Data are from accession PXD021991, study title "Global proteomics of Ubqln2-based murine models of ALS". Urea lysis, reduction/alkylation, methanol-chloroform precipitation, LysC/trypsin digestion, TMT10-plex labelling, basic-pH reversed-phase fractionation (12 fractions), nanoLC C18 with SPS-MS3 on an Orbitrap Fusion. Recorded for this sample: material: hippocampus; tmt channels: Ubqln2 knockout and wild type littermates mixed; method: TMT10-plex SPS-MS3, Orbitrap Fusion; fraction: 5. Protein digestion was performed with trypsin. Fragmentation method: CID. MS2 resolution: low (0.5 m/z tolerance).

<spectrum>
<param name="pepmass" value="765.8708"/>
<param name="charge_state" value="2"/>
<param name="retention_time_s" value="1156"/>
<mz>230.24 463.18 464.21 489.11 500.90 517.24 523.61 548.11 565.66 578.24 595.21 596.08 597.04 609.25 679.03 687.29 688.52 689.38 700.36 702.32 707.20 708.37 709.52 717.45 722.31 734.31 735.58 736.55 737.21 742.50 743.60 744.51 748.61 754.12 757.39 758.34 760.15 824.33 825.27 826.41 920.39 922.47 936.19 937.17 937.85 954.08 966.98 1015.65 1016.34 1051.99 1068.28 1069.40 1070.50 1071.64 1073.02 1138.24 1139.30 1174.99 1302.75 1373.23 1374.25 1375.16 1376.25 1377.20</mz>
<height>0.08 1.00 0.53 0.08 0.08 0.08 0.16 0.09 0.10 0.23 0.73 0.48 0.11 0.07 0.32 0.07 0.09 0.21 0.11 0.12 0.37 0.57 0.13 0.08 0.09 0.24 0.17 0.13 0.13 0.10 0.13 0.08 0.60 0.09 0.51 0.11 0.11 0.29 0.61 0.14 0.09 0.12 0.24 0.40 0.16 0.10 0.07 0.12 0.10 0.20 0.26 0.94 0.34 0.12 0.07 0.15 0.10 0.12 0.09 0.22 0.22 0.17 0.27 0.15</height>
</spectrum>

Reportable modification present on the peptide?
Yes. Modification(s): a TMT 6/10/11-plex tag on the N-terminus and a TMT 6/10/11-plex tag on K9.

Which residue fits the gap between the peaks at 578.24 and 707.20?
Subtraction gives 128.96, which matches the residue mass of glutamate (E) (129.04).

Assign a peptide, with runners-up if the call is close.
[TMT6plex]-YSDNDEDSK[TMT6plex] (99%)

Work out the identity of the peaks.
463.18 = y2, 517.24 = y7-H2O++, 578.24 = y3, 595.21 = b3, 707.20 = y4, 824.33 = b5, 936.19 = y6 or b6-NH3, 1068.28 = b7, 1138.24 = b8-NH3 or y8

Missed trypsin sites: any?
There are none.

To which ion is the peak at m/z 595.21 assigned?
The peak at m/z 595.21 is the ion b3, which here means the first 3 residues (YSD), charge 1+.